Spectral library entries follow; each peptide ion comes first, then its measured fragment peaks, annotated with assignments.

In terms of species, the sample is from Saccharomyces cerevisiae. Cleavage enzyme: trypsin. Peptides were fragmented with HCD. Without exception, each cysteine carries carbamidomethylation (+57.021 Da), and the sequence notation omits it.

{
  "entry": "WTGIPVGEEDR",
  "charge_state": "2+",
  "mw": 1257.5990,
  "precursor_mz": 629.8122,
  "productMz": [120.081,129.103,133.061,136.076,141.103,147.114,159.093,169.098,173.505,175.120,203.068,231.063,288.137,294.147,311.174,318.180,327.148,345.159,401.194,411.228,417.250,430.249,463.773,464.275,464.776,510.297,605.258,646.366,723.262,759.450,801.381,830.489,831.491,836.348,926.539,927.542,928.544,949.432,971.488,1072.537],
  "y": [9,18,6,6,8,8,16,15,18,11,7,24,16,9,7,6,23,19,13,6,7,17,8,27,45,6,8,7,6,9,100,8,10,9,7,27,41,8,22,7],
  "ann": ["","","","","","","immonium W","","","y1","","","b2","","","","b3-H2O","b3","y7²⁺","","","","","","","","y5","","","","y7","","","","","","","","y9","y10"]
}
Probability correct: 99%

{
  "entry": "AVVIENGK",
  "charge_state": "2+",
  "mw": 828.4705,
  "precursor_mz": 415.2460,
  "productMz": [74.061,84.045,84.081,86.097,101.072,102.056,115.087,119.082,129.103,143.119,147.114,158.094,159.114,171.114,175.121,183.151,185.167,187.110,204.136,213.162,226.673,253.168,270.195,318.180,319.176,344.681,401.224,429.216,430.208,447.232,450.759,452.339,480.334,508.273,560.309,563.372,650.405,659.378,663.312,671.329],
  "y": [55,59,27,86,20,37,19,30,26,100,14,15,16,36,40,17,24,25,12,12,32,41,21,26,49,19,30,18,28,55,26,23,26,22,35,19,13,35,15,15],
  "ann": ["","immonium E-H2O","immonium K-NH3","immonium L/I","","immonium E","","","y1-H2O","a2","y1","","","b2","","","","y2-NH3","y2","","","","","y3","","","","y4-H2O","","","","","","","y5","","","y6","",""]
}
Probability correct: 99%

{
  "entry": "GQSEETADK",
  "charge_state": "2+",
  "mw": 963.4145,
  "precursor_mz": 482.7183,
  "productMz": [84.045,84.081,86.097,87.045,101.061,112.088,115.088,129.067,129.103,130.087,136.077,141.067,147.114,152.036,158.094,161.094,169.063,173.502,173.511,175.121,186.089,189.089,217.084,245.127,258.148,262.143,280.133,308.128,333.181,346.129,368.198,388.206,434.230,438.244,464.230,465.213,545.263,563.274,692.318,779.351],
  "y": [11,19,11,10,9,11,8,22,37,10,9,15,30,14,16,7,49,7,17,41,48,15,8,14,11,23,12,7,20,7,8,15,24,7,10,17,7,22,17,100],
  "ann": ["immonium E-H2O","immonium K-NH3","","","","","","","y1-H2O","y1-NH3","","","y1","","a2","","b2-NH3","","","","b2","int(SE-CO)","int(SE)","a3","","y2","","","y3","int(SEE)","","","y4","","","","y5-H2O","y5","y6","y7"]
}
Probability correct: 99%